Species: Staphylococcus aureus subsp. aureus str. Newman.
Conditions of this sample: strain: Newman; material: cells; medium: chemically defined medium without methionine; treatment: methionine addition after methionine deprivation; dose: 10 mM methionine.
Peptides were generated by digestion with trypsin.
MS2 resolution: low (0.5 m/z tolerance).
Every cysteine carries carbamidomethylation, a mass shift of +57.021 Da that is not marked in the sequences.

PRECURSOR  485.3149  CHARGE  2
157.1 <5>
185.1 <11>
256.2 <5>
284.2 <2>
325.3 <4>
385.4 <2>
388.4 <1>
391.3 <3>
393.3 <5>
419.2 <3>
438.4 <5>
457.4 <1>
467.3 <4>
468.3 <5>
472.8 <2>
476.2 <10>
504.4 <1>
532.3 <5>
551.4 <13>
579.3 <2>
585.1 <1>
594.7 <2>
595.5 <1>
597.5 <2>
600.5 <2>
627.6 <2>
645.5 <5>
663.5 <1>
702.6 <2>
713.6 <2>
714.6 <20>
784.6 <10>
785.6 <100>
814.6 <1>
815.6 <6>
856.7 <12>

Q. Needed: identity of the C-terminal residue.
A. K, lysine.

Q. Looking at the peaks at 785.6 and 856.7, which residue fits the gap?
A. The match is alanine (A): gap 71.1, residue mass 71.0.

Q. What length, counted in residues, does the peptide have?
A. It contains 9 residues.

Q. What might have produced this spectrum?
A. LAAYIIGIK[+8.0142]
Estimated probability: 99%

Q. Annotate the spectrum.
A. y7+ = 785.6, y6+ = 714.6, y5+ = 551.4, y8+ = 856.7, b2+ = 185.1, p-H2O++ = 476.2, b8+ = 815.6, a2+ = 157.1, y7++ = 393.3, b6+ = 645.5, b3+ = 256.2, y4+ = 438.4, b5+ = 532.3, y3+ = 325.3, b4+ = 419.2, a4+ = 391.3, b6-H2O+ = 627.6, b7+ = 702.6

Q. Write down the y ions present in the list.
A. y3, y4, y5, y6, y7 and y8.

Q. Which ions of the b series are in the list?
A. b2, b3, b4, b5, b6, b7 and b8.

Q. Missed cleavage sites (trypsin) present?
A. None.

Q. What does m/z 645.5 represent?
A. m/z 645.5 is identified as b6+, representing the first 6 residues (LAAYII), charge 1+.